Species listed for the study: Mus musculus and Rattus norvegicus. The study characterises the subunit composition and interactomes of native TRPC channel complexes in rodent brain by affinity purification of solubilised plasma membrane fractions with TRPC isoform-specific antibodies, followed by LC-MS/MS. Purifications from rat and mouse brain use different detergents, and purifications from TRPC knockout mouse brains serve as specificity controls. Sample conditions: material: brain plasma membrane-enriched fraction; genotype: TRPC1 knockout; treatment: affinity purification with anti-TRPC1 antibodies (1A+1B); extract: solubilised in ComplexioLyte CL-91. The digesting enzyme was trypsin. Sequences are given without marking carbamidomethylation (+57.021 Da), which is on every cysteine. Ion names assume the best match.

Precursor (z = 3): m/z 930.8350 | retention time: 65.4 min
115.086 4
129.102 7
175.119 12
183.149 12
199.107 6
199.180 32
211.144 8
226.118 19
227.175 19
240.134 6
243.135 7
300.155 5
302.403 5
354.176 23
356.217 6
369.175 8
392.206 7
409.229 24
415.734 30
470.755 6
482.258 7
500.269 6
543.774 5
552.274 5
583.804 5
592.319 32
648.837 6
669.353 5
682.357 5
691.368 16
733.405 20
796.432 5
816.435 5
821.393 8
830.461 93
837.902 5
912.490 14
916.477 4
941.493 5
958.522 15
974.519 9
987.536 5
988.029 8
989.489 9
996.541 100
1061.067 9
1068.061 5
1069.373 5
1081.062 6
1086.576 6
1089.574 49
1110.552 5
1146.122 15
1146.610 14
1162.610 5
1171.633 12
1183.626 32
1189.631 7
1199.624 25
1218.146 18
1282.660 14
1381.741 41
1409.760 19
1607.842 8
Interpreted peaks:
175.12 y(1)
183.15 int(PL-CO)
199.11 int(PT)
199.18 a(2)
211.14 int(PL)
226.12 int(PQ)
227.18 b(2)
243.14 int(LE)
300.16 int(LEG)
354.18 int(PQQ)
356.22 b(3)
392.21 y(3)-NH3
409.23 y(3)
415.73 y(8)^2
482.26 b(5)-H2O
500.27 b(5)
552.27 int(PTPQQ)
583.80 y(11)-NH3^2
592.32 y(11)^2
682.36 y(13)-H2O^2
691.37 y(13)^2
733.41 y(7)
796.43 y(15)^2
821.39 b(8)
830.46 y(8)
941.49 y(9)-NH3
958.52 y(9)
989.49 b(10)
1061.07 y(20)^2
1081.06 y(21)-NH3^2
1089.57 y(21)^2
1146.12 y(22)^2
1146.61 y(22)^2 13C
1171.63 a(12)
1183.63 y(11)
1189.63 y(23)^2
1199.62 b(12)
1218.15 y(24)^2
1282.66 y(25)^2
1381.74 y(13)
1409.76 b(14)
1607.84 b(16)
Best hit: LLEGSLGEPAPLPLPTPQQPPAGVPHR with a sodium ion in place of a proton (+21.982 Da); the site is not settled [90%]
Measured neutral mass: 2789.483 Da